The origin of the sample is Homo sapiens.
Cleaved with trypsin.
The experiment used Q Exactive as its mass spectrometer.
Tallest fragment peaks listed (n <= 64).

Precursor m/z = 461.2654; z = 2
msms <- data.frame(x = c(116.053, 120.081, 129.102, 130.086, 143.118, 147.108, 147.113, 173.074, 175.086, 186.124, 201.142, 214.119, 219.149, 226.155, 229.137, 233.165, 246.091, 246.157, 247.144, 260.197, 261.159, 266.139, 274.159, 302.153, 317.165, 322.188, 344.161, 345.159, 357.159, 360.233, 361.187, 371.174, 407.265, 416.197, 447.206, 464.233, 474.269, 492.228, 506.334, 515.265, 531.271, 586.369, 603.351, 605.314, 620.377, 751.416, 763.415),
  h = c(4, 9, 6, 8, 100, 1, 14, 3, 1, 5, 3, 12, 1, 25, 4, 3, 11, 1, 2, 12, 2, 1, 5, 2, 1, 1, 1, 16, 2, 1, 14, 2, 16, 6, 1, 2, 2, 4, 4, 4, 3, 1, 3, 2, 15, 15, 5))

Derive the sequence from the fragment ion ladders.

Given a precursor m/z of 461.2654 and a charge of 2+, the neutral mass equals 920.516 Da.

y ladder from the C-terminus, baseline water + proton = 19.018:
y1 147.113: +128.095 = K
y2 260.197: +113.084 = L/I
y3 407.265: +147.068 = F
y4 506.334: +99.069 = V
y5 620.377: +114.043 = N
y6 751.416: +131.039 = M
Last y ion to whole peptide (MH+): 170.11 = L/I with the terminal +57.02

b ions: N-terminus first, starting mass one proton (1.007):
b(n) 302.153: +301.146 = residues not identified by this step
b(n) 416.197: +114.044 = N
b(n) 515.265: +99.068 = V
From: last b ion; to: whole peptide (MH+ - H2O); difference: 388.25 = residues not identified by this step

The assignment is [Carbamidomethyl]-LMNVFLK, and calculation gives its mass as 920.515 Da. The masses do not tell L from I, so that choice is not read from the ladders.

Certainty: very likely
Explained peaks: 143.12 a1, 407.27 y3, 345.16 internal MNV, 620.38 y5, 751.42 y6, 147.11 y1, 361.19 internal NVF, 260.20 y2, 214.12 internal NV, 246.09 internal MN, 120.08 immonium F, 130.09 y1-NH3, 129.10 y1-H2O, 416.20 b3, 274.16 a2, 186.12 internal NV-CO, 506.33 y4, 492.23 internal MNVF, 515.27 b4, 233.17 internal FL-CO, 603.35 y5-NH3, 247.14 internal VF, 261.16 internal FL, 474.27 internal NVFL, 302.15 b2, 219.15 internal VF-CO